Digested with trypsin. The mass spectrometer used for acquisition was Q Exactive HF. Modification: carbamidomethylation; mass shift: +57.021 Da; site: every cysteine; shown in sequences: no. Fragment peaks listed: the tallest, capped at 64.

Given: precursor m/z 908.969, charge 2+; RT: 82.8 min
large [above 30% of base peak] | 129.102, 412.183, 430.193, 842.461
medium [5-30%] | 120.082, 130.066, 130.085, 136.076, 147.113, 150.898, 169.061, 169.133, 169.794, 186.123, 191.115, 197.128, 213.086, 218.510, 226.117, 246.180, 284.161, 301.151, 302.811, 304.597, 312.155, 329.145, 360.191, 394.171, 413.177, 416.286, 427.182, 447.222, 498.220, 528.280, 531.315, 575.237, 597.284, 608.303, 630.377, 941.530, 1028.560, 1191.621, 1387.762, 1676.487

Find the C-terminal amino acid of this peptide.
The residue is lysine (K).

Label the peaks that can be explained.
129.102 [y(1)-H2O], 130.085 [y(1)-NH3], 136.076 [imm. Y], 147.113 [y(1)], 169.061 [b(2)-H2O], 169.133 [int(PV-CO)], 186.123 [int(GK)], 197.128 [int(PV)], 213.086 [int(DP)], 246.180 [y(2)], 284.161 [int(SVP)], 301.151 [int(GKD)], 312.155 [int(DPV)], 360.191 [int(PVY)], 412.183 [b(4)-H2O], 416.286 [y(4)], 427.182 [int(PDVD)], 430.193 [b(4)], 447.222 [int(PVYS)], 498.220 [int(PDVDA)], 531.315 [y(5)], 597.284 [int(PDVDAV)], 608.303 [b(6)-H2O], 630.377 [y(6)], 842.461 [y(8)], 941.530 [y(9)], 1028.560 [y(10)], 1191.621 [y(11)]

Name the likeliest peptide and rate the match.
EGKDPVYSVPDVDAVVK
Conf.: 0.99

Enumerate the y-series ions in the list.
y1, y2, y4, y5, y6, y8, y9, y10 and y11.